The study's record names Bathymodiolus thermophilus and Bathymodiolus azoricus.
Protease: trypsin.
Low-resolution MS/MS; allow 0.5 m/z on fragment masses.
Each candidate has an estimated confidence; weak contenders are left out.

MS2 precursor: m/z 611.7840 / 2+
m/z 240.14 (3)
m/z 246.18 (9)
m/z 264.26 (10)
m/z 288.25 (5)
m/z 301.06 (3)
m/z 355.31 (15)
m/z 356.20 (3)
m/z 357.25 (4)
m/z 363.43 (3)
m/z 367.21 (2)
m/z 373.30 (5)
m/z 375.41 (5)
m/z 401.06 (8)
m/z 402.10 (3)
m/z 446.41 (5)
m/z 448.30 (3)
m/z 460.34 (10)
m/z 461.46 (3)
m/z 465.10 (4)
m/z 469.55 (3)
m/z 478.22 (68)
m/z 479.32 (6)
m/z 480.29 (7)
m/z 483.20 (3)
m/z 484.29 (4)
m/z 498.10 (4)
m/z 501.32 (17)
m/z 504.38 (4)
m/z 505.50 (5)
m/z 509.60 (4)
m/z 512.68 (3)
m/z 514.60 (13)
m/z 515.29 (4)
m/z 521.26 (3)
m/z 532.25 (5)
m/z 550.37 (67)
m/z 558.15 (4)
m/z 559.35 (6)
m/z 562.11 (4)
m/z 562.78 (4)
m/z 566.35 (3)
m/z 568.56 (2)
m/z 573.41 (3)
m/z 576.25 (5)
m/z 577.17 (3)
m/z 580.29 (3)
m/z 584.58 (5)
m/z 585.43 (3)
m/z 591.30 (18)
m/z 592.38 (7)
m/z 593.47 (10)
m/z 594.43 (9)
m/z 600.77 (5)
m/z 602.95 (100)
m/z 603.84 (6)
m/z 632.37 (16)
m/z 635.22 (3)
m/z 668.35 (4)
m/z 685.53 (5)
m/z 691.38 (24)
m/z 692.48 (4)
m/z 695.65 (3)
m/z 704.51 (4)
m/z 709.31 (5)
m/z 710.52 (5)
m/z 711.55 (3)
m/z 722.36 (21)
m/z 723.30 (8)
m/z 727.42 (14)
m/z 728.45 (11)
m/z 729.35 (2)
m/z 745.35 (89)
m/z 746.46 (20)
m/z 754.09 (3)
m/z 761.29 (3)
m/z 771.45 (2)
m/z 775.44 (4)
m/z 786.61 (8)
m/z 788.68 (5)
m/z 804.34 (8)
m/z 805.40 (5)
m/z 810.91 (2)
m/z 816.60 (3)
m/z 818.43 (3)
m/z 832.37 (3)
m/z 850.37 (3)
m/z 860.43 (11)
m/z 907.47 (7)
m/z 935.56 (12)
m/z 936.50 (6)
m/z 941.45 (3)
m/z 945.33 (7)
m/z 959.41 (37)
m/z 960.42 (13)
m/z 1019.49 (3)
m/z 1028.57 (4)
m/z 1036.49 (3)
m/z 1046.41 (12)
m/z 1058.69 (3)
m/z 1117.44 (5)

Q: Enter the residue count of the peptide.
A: Its length is 12 residues.

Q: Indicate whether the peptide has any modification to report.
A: No modifications to list.

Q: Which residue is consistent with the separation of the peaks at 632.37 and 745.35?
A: The step is 112.98; leucine or isoleucine (L/I) has residue mass 113.08 and matches it.

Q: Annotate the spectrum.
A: 264.26 y3 +SAS, 478.22 y5 +DV, 591.30 y6 +I, 722.36 y7 +M, 850.37 y8 +Q, 907.47 y9 +G, 1036.49 y10 +E, 501.32 b5, 632.37 b6 +M, 745.35 b7 +I, 860.43 b8 +D, 959.41 b9 +V, 1046.41 b10 +S, 1117.44 b11 +A, 246.18 y3-H2O, 1019.49 y10-NH3, 355.31 b4-H2O, 483.20 b5-H2O, 484.29 b5-NH3, 727.42 b7-H2O, 941.45 b9-H2O, 1028.57 b10-H2O, 288.25 a3, 602.95 precursor-H2O++, 356.20 b4-H2O isotope, 479.32 y5 isotope, 592.38 y6 isotope, 723.30 y7 isotope, 746.46 b7 isotope, 960.42 b9 isotope

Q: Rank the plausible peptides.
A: VSEGQMIDVSAS (0.99)

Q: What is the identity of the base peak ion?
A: m/z 602.95 = precursor-H2O++; the whole peptide after loss of water.